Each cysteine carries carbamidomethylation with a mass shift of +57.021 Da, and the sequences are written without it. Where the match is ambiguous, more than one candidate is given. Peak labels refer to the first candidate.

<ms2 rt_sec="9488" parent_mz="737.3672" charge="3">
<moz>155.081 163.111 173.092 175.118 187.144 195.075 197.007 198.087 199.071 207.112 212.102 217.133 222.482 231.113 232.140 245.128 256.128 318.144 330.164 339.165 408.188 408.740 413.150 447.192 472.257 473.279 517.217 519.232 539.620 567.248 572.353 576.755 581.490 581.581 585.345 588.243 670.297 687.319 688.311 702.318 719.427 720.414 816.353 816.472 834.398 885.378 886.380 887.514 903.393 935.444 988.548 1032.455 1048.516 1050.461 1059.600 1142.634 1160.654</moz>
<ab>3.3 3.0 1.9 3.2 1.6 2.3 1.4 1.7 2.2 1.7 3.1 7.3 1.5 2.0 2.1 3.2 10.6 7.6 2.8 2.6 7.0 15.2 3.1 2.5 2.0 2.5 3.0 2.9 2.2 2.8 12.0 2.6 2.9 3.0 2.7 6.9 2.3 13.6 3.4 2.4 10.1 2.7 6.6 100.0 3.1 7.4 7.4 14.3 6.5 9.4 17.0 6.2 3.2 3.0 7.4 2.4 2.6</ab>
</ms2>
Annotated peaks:
175.118,y1 +R
232.140,y2 +G
473.279,y4 +QI
572.353,y5 +V
719.427,y6 +F
816.472,y7 +P
408.740,y7 2+
887.514,y8 +A
988.548,y9 +T
1059.600,y10 +A
1160.654,y11 +T
1048.516,y20 2+
212.102,b2 +NP
517.217,b5 +SAM[+15.9949]
588.243,b6 +A
687.319,b7 +V
816.353,b8 +E
903.393,b9 +S
1050.461,b10 +F
1142.634,y11-H2O
195.075,b2-NH3
670.297,b7-NH3
885.378,b9-H2O
1032.455,b10-H2O
155.081,int TA-H2O
173.092,int TA
217.133,int PF-CO
245.128,int PF
256.128,int PSA
447.192,int M[+15.9949]AVE
472.257,int PFVQ
886.380,b9-H2O isotope
Suggested sequence: NPSAM[+15.9949]AVESFTATAPFVQIGR (confident)
Modifications: oxidation on M5; Molecular formula: C97H152N26O31S; Calculated mass: 2209.0838 Da; Bond coverage: 17 of 20; Species: Mus musculus; Measured neutral mass: 2209.080 Da; Order not shown by the fragments: S3-M5, Q18-I19

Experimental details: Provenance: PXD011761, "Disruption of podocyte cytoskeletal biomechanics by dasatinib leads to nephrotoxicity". The sample was prepared from Mus musculus. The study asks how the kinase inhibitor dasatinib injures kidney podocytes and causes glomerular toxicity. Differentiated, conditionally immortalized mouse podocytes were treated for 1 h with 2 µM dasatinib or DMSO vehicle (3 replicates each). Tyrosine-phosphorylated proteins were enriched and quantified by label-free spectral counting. Sample conditions: strain: conditionally immortalized mouse podocyte line; material: differentiated podocytes (cultured cells); treatment: dasatinib; dose: 2 µM; time: 1 h treatment; extract: phosphotyrosine immunoprecipitation, in-gel trypsin digest. Proteins were digested with trypsin. MS used: Q Exactive.